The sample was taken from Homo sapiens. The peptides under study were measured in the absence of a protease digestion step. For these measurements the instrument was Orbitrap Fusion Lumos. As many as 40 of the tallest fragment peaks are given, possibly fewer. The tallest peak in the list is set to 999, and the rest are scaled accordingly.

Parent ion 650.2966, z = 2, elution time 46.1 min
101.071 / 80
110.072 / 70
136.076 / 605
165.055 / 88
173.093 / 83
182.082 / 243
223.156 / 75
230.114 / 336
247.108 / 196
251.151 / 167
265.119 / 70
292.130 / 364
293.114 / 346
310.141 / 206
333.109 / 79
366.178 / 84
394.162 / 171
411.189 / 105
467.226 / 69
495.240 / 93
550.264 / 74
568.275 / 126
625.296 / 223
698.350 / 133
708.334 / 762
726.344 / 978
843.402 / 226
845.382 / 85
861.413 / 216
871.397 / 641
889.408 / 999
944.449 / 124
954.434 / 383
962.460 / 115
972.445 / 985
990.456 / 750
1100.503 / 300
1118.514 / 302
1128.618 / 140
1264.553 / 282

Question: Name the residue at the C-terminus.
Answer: Y (tyrosine).

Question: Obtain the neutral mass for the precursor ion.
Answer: Result 1298.579 Da; calc: (m/z − 1.00728) × 2.

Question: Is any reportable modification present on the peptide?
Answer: Negative.

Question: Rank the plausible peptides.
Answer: HLDTTGTYTQY
Probability: 99%

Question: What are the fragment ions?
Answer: 101.071 imm Q | 110.072 imm H | 136.076 imm Y | 182.082 y1 | 223.156 a2 | 230.114 internal TQ | 247.108 internal TY-H2O | 251.151 b2 | 265.119 internal TY | 292.130 y2-H2O | 293.114 y2-NH3 | 310.141 y2 | 366.178 b3 | 394.162 y3-NH3 | 411.189 y3 | 467.226 b4 | 550.264 b5-H2O | 568.275 b5 | 625.296 b6 | 698.350 a7 | 708.334 b7-H2O | 726.344 b7 | 861.413 a8 | 871.397 b8-H2O | 889.408 b8 | 962.460 a9 | 972.445 b9-H2O | 990.456 b9 | 1100.503 b10-H2O | 1118.514 b10